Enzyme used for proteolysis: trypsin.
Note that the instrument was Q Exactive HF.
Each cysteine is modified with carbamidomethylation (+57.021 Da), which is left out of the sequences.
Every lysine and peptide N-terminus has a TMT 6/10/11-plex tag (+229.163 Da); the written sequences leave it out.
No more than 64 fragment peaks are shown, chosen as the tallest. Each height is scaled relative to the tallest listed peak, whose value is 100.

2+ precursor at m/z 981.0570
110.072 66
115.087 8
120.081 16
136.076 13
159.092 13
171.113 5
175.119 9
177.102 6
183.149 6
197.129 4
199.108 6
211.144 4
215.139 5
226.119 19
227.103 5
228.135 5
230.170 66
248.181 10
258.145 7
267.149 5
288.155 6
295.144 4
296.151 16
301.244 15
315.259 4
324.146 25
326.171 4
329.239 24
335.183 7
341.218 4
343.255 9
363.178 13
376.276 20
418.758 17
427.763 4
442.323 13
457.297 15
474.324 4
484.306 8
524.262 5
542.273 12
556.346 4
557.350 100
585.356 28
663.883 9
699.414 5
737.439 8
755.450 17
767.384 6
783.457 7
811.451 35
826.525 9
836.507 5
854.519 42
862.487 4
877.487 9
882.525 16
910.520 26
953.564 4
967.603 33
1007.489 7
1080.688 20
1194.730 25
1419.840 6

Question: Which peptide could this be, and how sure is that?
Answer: VLDPTVILNPQHWSL (very strong, 99%)

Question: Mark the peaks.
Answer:
- y4, 542.27
- y6, 767.38
- b1, 329.24
- b2, 442.32
- b3, 557.35
- b5, 755.45
- b6, 854.52
- b7, 967.60
- b8, 1080.69
- b9, 1194.73
- b11, 1419.84
- y4-H2O, 524.26
- b5-H2O, 737.44
- b6-H2O, 836.51
- a1, 301.24
- a6, 826.53
- int PT-CO, 171.11
- int PT, 199.11
- int PQ, 226.12
- int LN, 228.14
- int HW-CO, 296.15
- int HW, 324.15
- int LDP, 326.17
- int ILN, 341.22
- int PQH, 363.18
- immonium H, 110.07
- immonium W, 159.09
- intact tag, 230.17

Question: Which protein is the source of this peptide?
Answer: CheW protein (Synpcc7942_1016, Q31PH3), residues 146 to 160.

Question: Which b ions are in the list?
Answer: b1, b2, b3, b5, b6, b7, b8, b9 and b11.

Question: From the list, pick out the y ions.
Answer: y4 and y6.